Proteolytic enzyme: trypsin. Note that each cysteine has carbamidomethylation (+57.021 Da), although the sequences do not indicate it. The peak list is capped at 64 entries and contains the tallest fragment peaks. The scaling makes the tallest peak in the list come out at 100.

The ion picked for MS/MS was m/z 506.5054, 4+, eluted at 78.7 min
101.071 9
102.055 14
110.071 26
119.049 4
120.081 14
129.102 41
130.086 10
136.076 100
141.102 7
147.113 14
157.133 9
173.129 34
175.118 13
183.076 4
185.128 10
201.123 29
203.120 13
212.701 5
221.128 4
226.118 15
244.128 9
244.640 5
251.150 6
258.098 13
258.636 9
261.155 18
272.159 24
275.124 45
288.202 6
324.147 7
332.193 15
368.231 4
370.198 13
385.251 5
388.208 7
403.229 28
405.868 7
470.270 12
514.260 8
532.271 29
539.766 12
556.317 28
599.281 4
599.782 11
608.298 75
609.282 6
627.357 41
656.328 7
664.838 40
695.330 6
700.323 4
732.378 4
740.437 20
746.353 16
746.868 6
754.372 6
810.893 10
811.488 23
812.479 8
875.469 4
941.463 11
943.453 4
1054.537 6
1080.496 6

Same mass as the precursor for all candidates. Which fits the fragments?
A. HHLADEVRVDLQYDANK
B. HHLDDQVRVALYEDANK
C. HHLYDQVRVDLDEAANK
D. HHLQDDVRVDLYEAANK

Answer: D

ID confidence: 0.99
Fragment ions: 147.113 (y1), 261.155 (y2), 332.193 (y3), 403.229 (y4), 532.271 (y5), 695.330 (y6), 754.372 (y13++), 275.124 (b2), 388.208 (b3), 258.636 (b4++), 608.298 (b10++), 405.868 (b10+++), 664.838 (b11++), 810.893 (b13++), 129.102 (y1-H2O), 130.086 (y1-NH3), 244.128 (y2-NH3), 514.260 (y5-H2O), 370.198 (b3-H2O), 599.782 (b10-NH3++), 656.328 (b11-NH3++), 251.150 (int(HL)), 470.270 (int(DVRV)), 101.071 (Q immonium), 102.055 (E immonium), 110.071 (H immonium), 136.076 (Y immonium)
Apparently also in the isolation window: SLALAGNPLR (2+, m/z 506.30): 175.118 (y1), 201.123 (b2), 272.159 (b3), 288.202 (y2), 556.317 (y5), 627.357 (y6), 740.437 (y7)